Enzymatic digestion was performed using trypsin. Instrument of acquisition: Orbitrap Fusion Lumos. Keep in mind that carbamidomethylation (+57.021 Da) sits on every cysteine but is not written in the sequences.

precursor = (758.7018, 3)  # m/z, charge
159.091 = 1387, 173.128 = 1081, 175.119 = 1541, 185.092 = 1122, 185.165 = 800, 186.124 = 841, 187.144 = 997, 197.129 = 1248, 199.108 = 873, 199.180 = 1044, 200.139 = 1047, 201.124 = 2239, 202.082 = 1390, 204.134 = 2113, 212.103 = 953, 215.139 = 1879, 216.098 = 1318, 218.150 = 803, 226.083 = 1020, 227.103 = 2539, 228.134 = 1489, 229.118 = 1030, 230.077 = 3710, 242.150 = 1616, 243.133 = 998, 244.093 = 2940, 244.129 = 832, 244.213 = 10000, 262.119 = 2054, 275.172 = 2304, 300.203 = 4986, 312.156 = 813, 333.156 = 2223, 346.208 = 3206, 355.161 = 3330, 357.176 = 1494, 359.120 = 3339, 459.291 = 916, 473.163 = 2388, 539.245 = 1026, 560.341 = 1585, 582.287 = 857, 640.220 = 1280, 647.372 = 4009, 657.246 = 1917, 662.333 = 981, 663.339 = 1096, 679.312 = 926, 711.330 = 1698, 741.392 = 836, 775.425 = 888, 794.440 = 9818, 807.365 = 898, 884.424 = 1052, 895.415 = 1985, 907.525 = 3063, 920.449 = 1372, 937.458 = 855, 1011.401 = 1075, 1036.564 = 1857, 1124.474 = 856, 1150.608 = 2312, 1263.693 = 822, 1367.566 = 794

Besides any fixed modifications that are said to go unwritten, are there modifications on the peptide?
No.

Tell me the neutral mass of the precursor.
Mass (neutral) 2273.084 Da, computed as (m/z − 1.00728) × 3.

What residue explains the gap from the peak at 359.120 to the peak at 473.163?
Between the peaks lies a gap of 114.043, matching asparagine (N), for which the residue mass is 114.043.

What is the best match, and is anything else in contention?
NDENPSPEQLNEIFSTIAAGK (0.99)

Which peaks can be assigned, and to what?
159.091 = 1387 [?], 173.128 = 1081 [?], 175.119 = 1541 [?], 185.092 = 1122 [internal-PS], 185.165 = 800 [?], 186.124 = 841 [y2-H2O], 187.144 = 997 [internal-TI-CO], 197.129 = 1248 [internal-TI-H2O], 199.108 = 873 [internal-PE-CO], 199.180 = 1044 [?], 200.139 = 1047 [internal-LN-CO], 201.124 = 2239 [?], 202.082 = 1390 [a2], 204.134 = 2113 [y2], 212.103 = 953 [internal-NP], 215.139 = 1879 [internal-TI], 216.098 = 1318 [internal-EN-CO], 218.150 = 803 [?], 226.083 = 1020 [internal-EN-H2O], 227.103 = 2539 [internal-PE], 228.134 = 1489 [internal-LN], 229.118 = 1030 [?], 230.077 = 3710 [b2], 242.150 = 1616 [internal-QL], 243.133 = 998 [internal-EI], 244.093 = 2940 [internal-EN], 244.129 = 832 [?], 244.213 = 10000 [?], 262.119 = 2054 [?], 275.172 = 2304 [y3], 300.203 = 4986 [?], 312.156 = 813 [?], 333.156 = 2223 [?], 346.208 = 3206 [y4], 355.161 = 3330 [internal-PEQ], 357.176 = 1494 [internal-LNE], 359.120 = 3339 [b3], 459.291 = 916 [y5], 473.163 = 2388 [b4], 539.245 = 1026 [internal-PSPEQ], 560.341 = 1585 [y6], 582.287 = 857 [internal-PEQLN], 640.220 = 1280 [b6-NH3], 647.372 = 4009 [y7], 657.246 = 1917 [b6], 662.333 = 981 [?], 663.339 = 1096 [?], 679.312 = 926 [?], 711.330 = 1698 [internal-PEQLNE], 741.392 = 836 [?], 775.425 = 888 [?], 794.440 = 9818 [y8], 807.365 = 898 [?], 884.424 = 1052 [?], 895.415 = 1985 [?], 907.525 = 3063 [y9], 920.449 = 1372 [?], 937.458 = 855 [?], 1011.401 = 1075 [b9], 1036.564 = 1857 [y10], 1124.474 = 856 [?], 1150.608 = 2312 [y11], 1263.693 = 822 [y12], 1367.566 = 794 [b12]